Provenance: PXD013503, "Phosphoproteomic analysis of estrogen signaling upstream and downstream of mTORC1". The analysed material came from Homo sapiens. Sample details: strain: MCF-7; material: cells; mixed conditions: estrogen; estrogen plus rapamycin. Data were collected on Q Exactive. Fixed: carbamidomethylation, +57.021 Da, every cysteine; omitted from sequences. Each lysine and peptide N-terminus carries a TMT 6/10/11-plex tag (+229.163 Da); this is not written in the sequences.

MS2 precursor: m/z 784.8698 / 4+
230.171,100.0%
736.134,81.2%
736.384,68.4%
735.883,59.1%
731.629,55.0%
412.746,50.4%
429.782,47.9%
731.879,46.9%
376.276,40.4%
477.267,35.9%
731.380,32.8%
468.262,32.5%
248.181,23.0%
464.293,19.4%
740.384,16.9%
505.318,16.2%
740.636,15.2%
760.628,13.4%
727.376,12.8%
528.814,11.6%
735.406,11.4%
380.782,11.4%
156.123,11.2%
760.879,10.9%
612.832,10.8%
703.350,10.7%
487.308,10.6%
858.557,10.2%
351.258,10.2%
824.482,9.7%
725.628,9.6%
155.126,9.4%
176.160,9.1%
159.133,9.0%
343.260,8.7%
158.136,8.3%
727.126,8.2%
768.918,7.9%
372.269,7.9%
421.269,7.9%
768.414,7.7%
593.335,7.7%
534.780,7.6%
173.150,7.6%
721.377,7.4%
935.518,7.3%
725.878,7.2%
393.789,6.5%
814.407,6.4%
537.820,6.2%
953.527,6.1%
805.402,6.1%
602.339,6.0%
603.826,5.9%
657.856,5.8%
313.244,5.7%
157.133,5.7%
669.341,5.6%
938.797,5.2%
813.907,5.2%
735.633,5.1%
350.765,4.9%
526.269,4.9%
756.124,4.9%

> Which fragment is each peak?
y1 +K 376.276, y2 +E 505.318, y4 +YR 824.482, y4++ 412.746, y5 +E 953.527, y5++ 477.267, y6++ +D 534.780, y7++ +R 612.832, b2++ +KR 372.269, b3 +D 858.557, b3++ 429.782, y2-H2O 487.308, y5-H2O 935.518, y5-H2O++ 468.262, y6-NH3++ 526.269, y7-H2O++ 603.826, y11-H3PO4++ 813.907, b3-NH3++ 421.269, b4-H3PO4++ 464.293, b5-H3PO4++ 528.814, b6-H3PO4++ 593.335, b7-H3PO4++ 657.856, whole tag 230.171, y11-H3PO4++ isotope 814.407

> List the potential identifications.
KRDS(+79.97)EEEFGS(+79.97)ERDEYREK (almost certain, 99%)

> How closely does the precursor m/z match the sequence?
The calculated m/z comes out at 784.8703, for an error of -0.6 ppm.